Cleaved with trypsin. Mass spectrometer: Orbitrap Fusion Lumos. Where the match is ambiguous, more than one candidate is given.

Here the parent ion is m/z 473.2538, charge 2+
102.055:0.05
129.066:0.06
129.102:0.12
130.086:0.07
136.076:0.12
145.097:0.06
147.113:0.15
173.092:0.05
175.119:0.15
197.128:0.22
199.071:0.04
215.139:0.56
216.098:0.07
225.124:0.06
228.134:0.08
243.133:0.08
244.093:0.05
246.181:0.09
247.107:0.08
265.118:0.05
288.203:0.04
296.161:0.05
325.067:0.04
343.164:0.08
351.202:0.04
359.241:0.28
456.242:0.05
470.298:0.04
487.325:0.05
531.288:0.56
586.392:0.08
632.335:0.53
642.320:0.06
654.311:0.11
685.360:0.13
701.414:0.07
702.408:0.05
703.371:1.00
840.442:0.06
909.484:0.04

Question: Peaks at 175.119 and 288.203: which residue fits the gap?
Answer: A residue mass of 113.084, that of leucine or isoleucine (L/I), matches the observed gap of 113.084.

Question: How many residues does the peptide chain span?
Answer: It has 9 residues.

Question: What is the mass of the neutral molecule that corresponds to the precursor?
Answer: 944.493 Da. Working: subtract the proton mass 1.00728 from the m/z, then multiply by 2.

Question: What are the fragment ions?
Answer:
| m/z | ion |
|---|---|
| 175.119 | y1 +R |
| 288.203 | y2 +I |
| 359.241 | y3 +A |
| 531.288 | y5 +GD |
| 632.335 | y6 +T |
| 703.371 | y7 +A |
| 243.133 | b2 +EI |
| 685.360 | y7-H2O |
| 225.124 | b2-H2O |
| 296.161 | b3-H2O |
| 102.055 | a1 |
| 215.139 | a2 |
| 145.097 | AT-CO internal |
| 173.092 | AT internal |
| 244.093 | GDA internal |

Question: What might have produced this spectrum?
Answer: EIATGDAIR
Confidence: high